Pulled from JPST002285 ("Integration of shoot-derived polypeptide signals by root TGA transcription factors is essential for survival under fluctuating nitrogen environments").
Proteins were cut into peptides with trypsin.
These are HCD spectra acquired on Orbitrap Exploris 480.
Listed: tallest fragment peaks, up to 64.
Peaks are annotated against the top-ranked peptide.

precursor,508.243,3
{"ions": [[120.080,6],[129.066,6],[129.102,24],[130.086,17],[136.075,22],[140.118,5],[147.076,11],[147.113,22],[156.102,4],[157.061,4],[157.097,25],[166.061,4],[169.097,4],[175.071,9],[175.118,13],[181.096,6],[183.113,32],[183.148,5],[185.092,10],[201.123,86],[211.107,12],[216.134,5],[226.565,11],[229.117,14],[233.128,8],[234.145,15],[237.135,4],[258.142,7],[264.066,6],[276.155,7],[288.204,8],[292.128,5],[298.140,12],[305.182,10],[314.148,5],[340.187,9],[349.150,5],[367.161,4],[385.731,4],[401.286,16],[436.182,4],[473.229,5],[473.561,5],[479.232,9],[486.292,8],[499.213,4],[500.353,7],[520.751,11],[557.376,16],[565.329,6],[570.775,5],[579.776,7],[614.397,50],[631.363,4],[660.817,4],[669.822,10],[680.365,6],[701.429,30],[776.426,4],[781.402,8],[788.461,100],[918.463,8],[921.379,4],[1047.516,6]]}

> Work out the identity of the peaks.
imm. F: 120.080
y1-H2O: 129.102
y1-NH3: 130.086
imm. Y: 136.075
y1: 147.113
a2: 157.097
b2: 185.092
y4-NH3++: 201.123
y2-H2O: 216.134
y2: 234.145
y3: 305.182
y12+++: 479.232
y5: 565.329
y10-NH3++: 579.776
y11-H2O++: 660.817
y11++: 669.822
y6: 680.365
y7: 781.402
y8: 918.463
y9: 1047.516

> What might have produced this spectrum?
{"SPYQEHTDFLASK": "99%"}